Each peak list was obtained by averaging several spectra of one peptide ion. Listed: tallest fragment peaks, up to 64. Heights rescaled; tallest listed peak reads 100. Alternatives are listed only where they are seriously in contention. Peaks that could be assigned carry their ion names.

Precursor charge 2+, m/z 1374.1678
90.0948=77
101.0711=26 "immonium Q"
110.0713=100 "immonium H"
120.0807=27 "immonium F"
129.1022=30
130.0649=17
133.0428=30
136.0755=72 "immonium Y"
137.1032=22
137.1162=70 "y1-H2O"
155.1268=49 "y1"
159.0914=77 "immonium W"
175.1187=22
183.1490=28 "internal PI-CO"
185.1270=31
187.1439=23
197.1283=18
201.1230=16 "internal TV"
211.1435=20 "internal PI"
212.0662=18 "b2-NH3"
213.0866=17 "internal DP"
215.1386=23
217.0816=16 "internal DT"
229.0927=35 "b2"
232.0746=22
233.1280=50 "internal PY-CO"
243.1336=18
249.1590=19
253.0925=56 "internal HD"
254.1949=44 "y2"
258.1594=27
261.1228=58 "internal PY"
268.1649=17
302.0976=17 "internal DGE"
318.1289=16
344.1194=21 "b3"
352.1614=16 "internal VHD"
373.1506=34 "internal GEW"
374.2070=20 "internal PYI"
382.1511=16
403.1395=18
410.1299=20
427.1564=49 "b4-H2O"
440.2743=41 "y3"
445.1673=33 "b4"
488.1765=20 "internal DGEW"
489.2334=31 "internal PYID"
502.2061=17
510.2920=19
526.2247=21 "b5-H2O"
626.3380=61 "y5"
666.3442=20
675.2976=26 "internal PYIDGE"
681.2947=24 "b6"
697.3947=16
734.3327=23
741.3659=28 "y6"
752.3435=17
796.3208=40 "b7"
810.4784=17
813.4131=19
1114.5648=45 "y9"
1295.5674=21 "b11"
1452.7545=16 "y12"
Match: NNDTVHDFTK(+8)DPIQPYIDGEWVK(+8)
Probability: 99%
Formula: C111[13C]12H179N27[15N]4O40
Calculated mass: 2746.3210 Da
Backbone bonds with an ion: 12 of 22
Protein: Cytosol non-specific dipeptidase (pepD, P15288)
Residues the ladder does not order: V5-H6, F8-D11, P12-Q14, P15-I17, G19-E20

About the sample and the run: Source organism: Escherichia coli. The data were collected using HCD fragmentation.